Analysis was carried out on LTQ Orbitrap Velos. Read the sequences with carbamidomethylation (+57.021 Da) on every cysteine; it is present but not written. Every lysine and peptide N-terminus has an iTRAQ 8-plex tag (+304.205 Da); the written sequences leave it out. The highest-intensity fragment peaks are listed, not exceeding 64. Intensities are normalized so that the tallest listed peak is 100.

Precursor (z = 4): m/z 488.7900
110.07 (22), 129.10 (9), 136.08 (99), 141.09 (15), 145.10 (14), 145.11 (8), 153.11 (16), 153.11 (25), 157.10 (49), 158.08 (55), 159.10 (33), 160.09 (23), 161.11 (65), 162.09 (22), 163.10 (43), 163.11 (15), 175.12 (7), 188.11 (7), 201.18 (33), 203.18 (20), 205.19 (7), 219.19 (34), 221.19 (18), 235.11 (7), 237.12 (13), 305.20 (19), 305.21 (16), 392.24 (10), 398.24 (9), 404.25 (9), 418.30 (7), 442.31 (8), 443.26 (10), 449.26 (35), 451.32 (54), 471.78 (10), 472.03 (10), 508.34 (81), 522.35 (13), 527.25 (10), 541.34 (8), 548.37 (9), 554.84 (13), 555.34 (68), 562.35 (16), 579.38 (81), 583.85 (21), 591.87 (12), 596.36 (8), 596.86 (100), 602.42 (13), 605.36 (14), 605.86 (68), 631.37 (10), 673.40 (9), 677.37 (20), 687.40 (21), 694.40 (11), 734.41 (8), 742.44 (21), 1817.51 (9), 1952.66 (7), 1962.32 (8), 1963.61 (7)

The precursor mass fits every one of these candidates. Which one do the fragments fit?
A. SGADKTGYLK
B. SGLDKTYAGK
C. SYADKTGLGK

Answer: B
Counting the matched b and y ions gives 4 for A, 11 for B and 3 for C.

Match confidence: 0.99
Peak annotations:
596.86  b6-H2O^2
136.08  immonium Y
579.38  y3
508.34  y2
605.86  b6^2
555.34  b5^2
451.32  y1
449.26  b2
742.44  y4
687.40  b7^2
677.37  b4
305.21  intact tag
562.35  b3
392.24  b1
235.11  int YA